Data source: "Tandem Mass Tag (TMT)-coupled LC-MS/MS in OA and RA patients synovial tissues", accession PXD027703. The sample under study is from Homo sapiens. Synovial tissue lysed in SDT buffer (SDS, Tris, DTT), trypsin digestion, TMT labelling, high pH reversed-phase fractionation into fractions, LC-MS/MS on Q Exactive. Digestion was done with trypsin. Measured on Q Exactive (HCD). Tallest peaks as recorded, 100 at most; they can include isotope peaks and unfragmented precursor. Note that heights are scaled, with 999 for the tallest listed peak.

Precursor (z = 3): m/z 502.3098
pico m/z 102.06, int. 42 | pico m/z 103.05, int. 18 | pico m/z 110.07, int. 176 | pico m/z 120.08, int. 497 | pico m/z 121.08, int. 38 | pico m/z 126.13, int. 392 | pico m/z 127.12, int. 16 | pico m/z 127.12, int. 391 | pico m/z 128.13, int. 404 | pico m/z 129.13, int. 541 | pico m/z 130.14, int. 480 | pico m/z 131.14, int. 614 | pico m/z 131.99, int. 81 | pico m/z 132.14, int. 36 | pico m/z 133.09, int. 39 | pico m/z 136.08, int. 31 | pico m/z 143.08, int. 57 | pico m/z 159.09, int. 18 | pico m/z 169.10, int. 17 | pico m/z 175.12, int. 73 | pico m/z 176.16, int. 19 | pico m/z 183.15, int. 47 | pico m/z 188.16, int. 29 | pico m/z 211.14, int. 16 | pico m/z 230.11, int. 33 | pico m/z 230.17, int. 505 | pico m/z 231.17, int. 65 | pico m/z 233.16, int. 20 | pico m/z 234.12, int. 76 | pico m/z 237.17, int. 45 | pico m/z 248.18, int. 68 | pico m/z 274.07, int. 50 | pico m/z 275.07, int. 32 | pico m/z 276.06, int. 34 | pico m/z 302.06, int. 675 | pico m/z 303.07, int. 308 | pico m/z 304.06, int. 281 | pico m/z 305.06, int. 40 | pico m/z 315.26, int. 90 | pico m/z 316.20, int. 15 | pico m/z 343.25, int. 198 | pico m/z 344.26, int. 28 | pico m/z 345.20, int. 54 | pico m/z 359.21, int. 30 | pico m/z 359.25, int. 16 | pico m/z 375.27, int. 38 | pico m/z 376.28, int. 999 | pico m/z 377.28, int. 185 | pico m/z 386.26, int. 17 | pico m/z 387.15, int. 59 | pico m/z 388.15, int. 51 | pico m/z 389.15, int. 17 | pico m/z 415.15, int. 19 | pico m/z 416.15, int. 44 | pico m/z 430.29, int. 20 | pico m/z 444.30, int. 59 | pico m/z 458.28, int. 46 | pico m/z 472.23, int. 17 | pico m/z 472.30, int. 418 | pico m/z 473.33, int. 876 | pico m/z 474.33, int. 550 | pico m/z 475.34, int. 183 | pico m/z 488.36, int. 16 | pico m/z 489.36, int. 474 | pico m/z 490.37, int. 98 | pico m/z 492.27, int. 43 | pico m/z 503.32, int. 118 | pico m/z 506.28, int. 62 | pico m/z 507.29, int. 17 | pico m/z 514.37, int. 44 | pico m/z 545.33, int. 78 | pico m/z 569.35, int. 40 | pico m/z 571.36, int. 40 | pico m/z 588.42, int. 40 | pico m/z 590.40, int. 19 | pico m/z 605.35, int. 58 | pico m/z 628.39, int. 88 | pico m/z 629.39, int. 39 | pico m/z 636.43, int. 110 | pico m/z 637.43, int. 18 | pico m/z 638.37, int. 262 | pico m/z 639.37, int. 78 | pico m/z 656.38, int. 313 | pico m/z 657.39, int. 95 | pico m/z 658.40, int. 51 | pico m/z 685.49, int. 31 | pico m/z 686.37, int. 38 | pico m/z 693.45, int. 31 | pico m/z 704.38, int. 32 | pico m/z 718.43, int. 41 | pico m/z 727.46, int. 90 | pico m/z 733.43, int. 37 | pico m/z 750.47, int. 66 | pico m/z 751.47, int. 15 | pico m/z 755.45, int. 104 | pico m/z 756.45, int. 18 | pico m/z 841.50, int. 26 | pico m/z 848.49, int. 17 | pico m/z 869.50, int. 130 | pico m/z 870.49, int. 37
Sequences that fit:
- (tmt)-IEPSVNFLK(tmt) (high, 99%)
Mods: a TMT 6/10/11-plex tag on the N-terminus and a TMT 6/10/11-plex tag on K9; Formula: C65[13C]8H119N13[15N]2O18; Error: +0.6 ppm; Explained intensity: 61%; Backbone bonds with an ion: 8 of 8; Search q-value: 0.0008; Taxon: Homo sapiens; Measured neutral mass: 1503.908 Da
Interpreted peaks: imm. E = 102.06 | imm. F = 120.08 | imm. F iso1 = 121.08 | reporter ion = 126.13 | reporter ion = 127.12 | reporter ion = 128.13 | reporter ion = 129.13 | reporter ion = 130.14 | reporter ion = 131.14 | reporter ion iso1 = 132.14 | tag ion = 230.17 | tag ion iso1 = 231.17 | a1 = 315.26 | b1 = 343.25 | b1 iso1 = 344.26 | y1-NH3 = 359.25 | y1 = 376.28 | y1 iso1 = 377.28 | a2 = 444.30 | b2 = 472.30 | y2 = 489.36 | y2 iso1 = 490.37 | b3 = 569.35 | a4 = 628.39 | a4 iso1 = 629.39 | y3 = 636.43 | y3 iso1 = 637.43 | b4-H2O = 638.37 | b4-H2O iso1 = 639.37 | b4 = 656.38 | b4 iso1 = 657.39 | a5 = 727.46 | y4 = 750.47 | y4 iso1 = 751.47 | b5 = 755.45 | b5 iso1 = 756.45 | a6 = 841.50 | b6 = 869.50